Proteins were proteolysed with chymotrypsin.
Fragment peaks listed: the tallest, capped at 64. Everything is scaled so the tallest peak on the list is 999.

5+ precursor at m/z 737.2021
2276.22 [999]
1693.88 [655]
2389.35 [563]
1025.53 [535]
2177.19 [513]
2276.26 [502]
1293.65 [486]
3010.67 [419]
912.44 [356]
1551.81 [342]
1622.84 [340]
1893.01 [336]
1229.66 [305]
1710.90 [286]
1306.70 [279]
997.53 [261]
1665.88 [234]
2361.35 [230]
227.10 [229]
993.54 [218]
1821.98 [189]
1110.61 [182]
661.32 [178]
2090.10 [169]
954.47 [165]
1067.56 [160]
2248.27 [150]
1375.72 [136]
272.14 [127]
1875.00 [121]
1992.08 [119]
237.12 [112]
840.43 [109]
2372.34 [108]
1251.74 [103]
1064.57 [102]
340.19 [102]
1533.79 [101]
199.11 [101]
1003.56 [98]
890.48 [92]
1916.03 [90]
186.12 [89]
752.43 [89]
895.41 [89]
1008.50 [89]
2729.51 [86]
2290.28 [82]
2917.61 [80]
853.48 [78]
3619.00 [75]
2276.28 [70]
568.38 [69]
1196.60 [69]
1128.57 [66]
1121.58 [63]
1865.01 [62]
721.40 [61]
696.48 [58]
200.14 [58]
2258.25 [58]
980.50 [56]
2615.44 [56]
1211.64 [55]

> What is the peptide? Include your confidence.
RDGRGAGQNIIPASTGAAKAVGKVIPELNGKLTGM[+15.9949]AF
Estimated confidence: 0.99

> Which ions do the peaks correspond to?
237.12 is y2; 840.43 is y8; 954.47 is y9; 1067.56 is y10; 1196.60 is y11; 1293.65 is y12; 272.14 is b2; 912.44 is b9; 1025.53 is b10; 1306.70 is b13; 1551.81 is b16; 1622.84 is b17; 1693.88 is b18; 1821.98 is b19; 1893.01 is b20; 1992.08 is b21; 2177.19 is b23; 2276.26 is b24; 2389.35 is b25; 2615.44 is b27; 890.48 is y9-CH4SO; 1003.56 is y10-CH4SO; 1229.66 is y12-CH4SO; 895.41 is b9-NH3; 1008.50 is b10-NH3; 1121.58 is b11-NH3; 1375.72 is b14-H2O; 1533.79 is b16-H2O; 1875.00 is b20-H2O; 2258.25 is b24-H2O; 2372.34 is b25-NH3; 3010.67 is b31-NH3; 997.53 is a10; 1665.88 is a18; 1865.01 is a20; 2248.27 is a24; 2361.35 is a25; 186.12 is int(GK); 199.11 is int(PE-CO); 200.14 is int(AK); 227.10 is int(PE); 340.19 is int(IPE)

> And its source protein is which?
Glyceraldehyde-3-phosphate dehydrogenase 2 (gpd-2, P17329), residues 203 to 239 (shared; other genes: 3).

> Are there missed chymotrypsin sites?
Missed after L28 and L32; count 2.

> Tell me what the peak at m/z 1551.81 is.
Ion b16 is the peak at m/z 1551.81: the first 16 residues (RDGRGAGQNIIPASTG), charge 1+.